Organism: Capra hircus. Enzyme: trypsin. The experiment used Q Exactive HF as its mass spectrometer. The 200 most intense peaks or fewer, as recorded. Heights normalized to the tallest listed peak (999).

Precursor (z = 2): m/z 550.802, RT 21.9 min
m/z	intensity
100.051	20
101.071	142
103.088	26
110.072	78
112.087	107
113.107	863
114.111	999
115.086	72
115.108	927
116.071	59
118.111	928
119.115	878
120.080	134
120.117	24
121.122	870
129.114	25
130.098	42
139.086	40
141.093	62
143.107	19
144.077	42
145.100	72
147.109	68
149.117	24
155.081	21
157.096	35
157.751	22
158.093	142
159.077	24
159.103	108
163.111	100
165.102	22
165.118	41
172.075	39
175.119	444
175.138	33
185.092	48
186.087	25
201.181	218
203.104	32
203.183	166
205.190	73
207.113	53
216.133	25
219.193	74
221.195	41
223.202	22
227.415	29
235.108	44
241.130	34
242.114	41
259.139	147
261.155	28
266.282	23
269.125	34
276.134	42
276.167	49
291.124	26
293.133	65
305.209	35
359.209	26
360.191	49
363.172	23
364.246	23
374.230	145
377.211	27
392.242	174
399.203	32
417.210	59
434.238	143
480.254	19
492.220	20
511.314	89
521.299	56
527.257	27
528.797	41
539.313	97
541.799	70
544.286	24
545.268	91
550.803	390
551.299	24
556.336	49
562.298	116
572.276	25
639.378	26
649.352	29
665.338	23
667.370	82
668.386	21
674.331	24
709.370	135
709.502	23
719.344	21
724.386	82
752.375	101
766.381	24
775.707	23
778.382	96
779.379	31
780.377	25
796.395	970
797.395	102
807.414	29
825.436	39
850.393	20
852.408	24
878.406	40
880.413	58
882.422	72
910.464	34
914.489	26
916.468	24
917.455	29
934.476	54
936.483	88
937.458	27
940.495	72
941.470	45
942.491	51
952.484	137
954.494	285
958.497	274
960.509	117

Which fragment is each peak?
175.119 → y1
276.167 → y2
377.211 → y3
434.238 → y4
562.298 → y5
709.370 → y6
392.242 → b1
539.313 → b2
667.370 → b3
724.386 → b4
825.436 → b5
158.093 → y1-NH3
259.139 → y2-NH3
359.209 → y3-H2O
360.191 → y3-NH3
417.210 → y4-NH3
544.286 → y5-H2O
545.268 → y5-NH3
521.299 → b2-H2O
649.352 → b3-H2O
807.414 → b5-H2O
364.246 → a1
511.314 → a2
639.378 → a3
541.799 → prec-H2O^2+
550.803 → prec^2+
101.071 → imm(Q)
112.087 → imm(R-NH3)
129.114 → imm(R)
113.107 → tag reporter
114.111 → tag reporter
115.108 → tag reporter
118.111 → tag reporter
119.115 → tag reporter
120.117 → tag reporter
121.122 → tag reporter

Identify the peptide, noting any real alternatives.
[iTRAQ8plex]-SFQGTTR
Confidence in the match: very high

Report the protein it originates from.
Microtubule actin crosslinking factor 1 (A0A8C2SJQ8), residues 3030 to 3036 (shared; other genes: 7).